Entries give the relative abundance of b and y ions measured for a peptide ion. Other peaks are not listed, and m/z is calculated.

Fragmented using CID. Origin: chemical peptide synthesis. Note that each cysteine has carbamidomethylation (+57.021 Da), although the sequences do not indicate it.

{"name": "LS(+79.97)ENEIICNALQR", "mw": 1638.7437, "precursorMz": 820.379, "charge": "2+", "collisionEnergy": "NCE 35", "MZ": [761.372,874.456,763.837,987.540,601.342,416.262,487.299,303.178,653.218,879.386,1116.583,766.302,1230.626,1465.639,680.338,1224.497,1337.581,615.817,1039.417,1153.459,381.190,524.175,1359.669], "i": [100,88,31,30,28,17,15,13,8,8,7,5,5,5,3,3,3,2,2,2,1,1,1], "annotation": ["y6","y7","y12++","y8","y5","y3","y4","y2","b5","b7","y9","b6","y10","b12","y11++","b10","b11","y10++","b8","b9","y6++","b4","y11"]}

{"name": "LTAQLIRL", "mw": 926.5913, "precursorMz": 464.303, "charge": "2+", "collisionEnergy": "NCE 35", "MZ": [713.467,398.756,288.203,401.287,514.371,215.139,642.430,527.319,640.403,357.237,414.235,407.761,796.504,814.515,321.719,286.176], "i": [100,79,57,55,43,35,33,24,23,21,16,12,12,11,2,1], "annotation": ["y6","b7++","y2","y3","y4","b2","y5","b5","b6","y6++","b4","y7++","b7","y7","y5++","b3"]}

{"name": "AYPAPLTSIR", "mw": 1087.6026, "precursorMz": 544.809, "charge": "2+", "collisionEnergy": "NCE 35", "MZ": [427.758,686.420,854.509,403.198,509.290,500.250,235.108,343.713,332.160,375.235,175.119,288.203,757.457], "i": [100,17,14,7,5,4,3,3,2,2,1,1,1], "annotation": ["y8++","y6","y8","b4","y9++","b5","b2","y6++","b3","y3","y1","y2","y7"]}

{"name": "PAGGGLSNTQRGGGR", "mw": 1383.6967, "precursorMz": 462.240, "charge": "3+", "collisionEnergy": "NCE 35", "MZ": [608.811,644.329,453.246,580.300,169.097,551.789,523.279,366.199,502.284], "i": [100,42,6,6,5,5,3,2,2], "annotation": ["y13++","y14++","b6","y12++","b2","y11++","y10++","y7++","y5"]}

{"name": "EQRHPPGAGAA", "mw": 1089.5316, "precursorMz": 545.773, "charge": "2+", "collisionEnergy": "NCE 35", "MZ": [540.278,501.249,481.252,414.210,443.225,465.731,437.220,551.268,648.321,677.337,401.701,833.438,417.222,346.172,373.191,745.374,258.108,802.395,873.433], "i": [100,99,66,56,29,29,26,18,11,10,7,6,4,2,2,2,1,1,1], "annotation": ["y7","b10++","y10++","b3","y6","b9++","b8++","b4","b5","y8","b7++","y9","y9++","y5","b6++","b6","b2","b7","b8"]}

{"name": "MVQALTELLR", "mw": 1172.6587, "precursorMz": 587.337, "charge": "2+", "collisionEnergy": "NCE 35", "MZ": [631.377,472.282,815.499,943.557,744.461,530.330,543.296,359.175,430.212,288.203,886.470,644.344,401.287,999.554,231.116,521.816,773.386,175.119,316.192,1042.625,372.734], "i": [100,77,66,62,50,46,43,29,27,22,22,20,19,19,16,12,9,6,3,3,1], "annotation": ["y5","y8++","y7","y8","y6","y4","b5","b3","b4","y2","b8","b6","y3","b9","b2","y9++","b7","y1","y5++","y9","y6++"]}

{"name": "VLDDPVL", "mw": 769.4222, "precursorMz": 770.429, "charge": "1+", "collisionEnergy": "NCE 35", "MZ": [639.335,328.187,443.214,540.266,558.277,671.361], "i": [100,49,27,19,8,2], "annotation": ["b6","b3","b4","b5","y5","y6"]}

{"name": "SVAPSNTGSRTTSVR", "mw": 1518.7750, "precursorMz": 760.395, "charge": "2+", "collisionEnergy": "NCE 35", "MZ": [623.805,631.826,667.345,1345.671,1246.602,563.315,957.475,714.342,1159.570,462.267,719.416,716.879,539.784,1262.645,361.219,482.762,583.300,432.238,556.273,580.289,863.469,964.517,1058.522,258.145,274.187,355.198,657.320,673.339,1165.592,403.728,801.374,806.448,1078.560], "i": [100,81,56,53,26,24,15,12,12,11,10,8,7,7,6,6,6,4,4,4,4,4,4,3,3,3,3,3,3,1,1,1,1], "annotation": ["b13++","y12++","y13++","b14","b13","y5","b10","b8","b12","y4","y6","y14++","y10++","y12","y3","y9++","y11++","y8++","b6","b12++","y8","y9","b11","b3","y2","b4","b7","b14++","y11","y7++","b9","y7","y10"]}

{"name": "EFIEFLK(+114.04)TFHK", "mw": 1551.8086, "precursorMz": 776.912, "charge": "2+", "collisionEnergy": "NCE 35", "MZ": [1034.578,887.510,638.856,532.288,1163.621,582.314,1406.710,277.118,390.202,1021.535,431.240,517.793,666.313,712.390,284.172,1276.705,519.245,703.859,1122.583,1269.651,779.397,387.716,444.259], "i": [100,92,82,79,65,34,23,22,22,22,20,20,20,16,13,13,12,10,8,8,6,3,2], "annotation": ["y7","y6","y9++","y4","y8","y8++","b10","b2","b3","b7","y3","y7++","b5","y10++","y2","y9","b4","b10++","b8","b9","b6","y5++","y6++"]}

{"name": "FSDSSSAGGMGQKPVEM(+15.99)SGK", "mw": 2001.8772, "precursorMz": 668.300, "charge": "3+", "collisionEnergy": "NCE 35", "MZ": [884.896,740.350,928.412,783.866,827.382,696.834,661.316,763.365,235.108,437.167,538.774,632.805,350.135,438.202,524.199,604.294,611.231,682.268,382.186,446.234,891.460], "i": [100,32,31,30,30,16,9,8,5,4,4,4,3,3,2,2,2,2,1,1,1], "annotation": ["y18++","y15++","y19++","y16++","y17++","y14++","y13++","y7","b2","b4","y10++","y12++","b3","y4","b5","y11++","b6","b7","y7++","y8++","y8"]}

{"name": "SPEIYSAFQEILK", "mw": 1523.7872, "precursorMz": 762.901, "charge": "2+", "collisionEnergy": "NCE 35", "MZ": [1098.583,935.520,748.351,777.451,848.488,719.385,314.135,590.282,427.219,1023.478,1211.667,1265.605,677.314,630.382,502.324,1378.689,895.420,670.858,606.337,1152.521,260.197,1340.710,373.281,549.795,424.747,468.263], "i": [100,66,35,33,30,29,26,26,24,17,16,16,15,14,13,13,12,11,7,7,6,6,4,4,2,2], "annotation": ["y9","y8","b7","y6","y7","y12++","b3","b5","b4","b9","y10","b11","b6","y5","y4","b12","b8","y11++","y10++","b10","y2","y11","y3","y9++","y7++","y8++"]}